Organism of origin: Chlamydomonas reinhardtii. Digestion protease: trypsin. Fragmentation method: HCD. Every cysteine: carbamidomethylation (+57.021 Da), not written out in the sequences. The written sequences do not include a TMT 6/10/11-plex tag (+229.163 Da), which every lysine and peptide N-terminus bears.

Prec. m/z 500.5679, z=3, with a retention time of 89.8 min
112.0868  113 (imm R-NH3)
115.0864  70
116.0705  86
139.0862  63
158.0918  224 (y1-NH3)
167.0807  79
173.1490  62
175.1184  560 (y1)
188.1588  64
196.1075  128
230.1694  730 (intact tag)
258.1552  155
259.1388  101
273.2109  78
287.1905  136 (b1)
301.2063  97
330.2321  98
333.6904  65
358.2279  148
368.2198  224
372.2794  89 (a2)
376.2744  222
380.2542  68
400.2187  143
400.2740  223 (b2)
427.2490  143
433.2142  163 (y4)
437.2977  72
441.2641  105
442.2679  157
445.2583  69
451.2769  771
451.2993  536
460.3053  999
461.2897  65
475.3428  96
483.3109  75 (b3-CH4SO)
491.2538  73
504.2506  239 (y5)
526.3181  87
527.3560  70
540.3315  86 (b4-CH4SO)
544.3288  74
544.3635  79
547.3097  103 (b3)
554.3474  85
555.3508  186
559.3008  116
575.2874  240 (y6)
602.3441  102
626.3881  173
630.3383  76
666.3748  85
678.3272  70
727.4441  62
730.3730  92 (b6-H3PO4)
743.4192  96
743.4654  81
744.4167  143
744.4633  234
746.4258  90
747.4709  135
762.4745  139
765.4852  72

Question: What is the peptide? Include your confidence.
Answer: GLM(+15.99)GGS(+79.97)PAAGSNR
Confidence: very high, 99%

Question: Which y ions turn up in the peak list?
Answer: y1, y4, y5 and y6.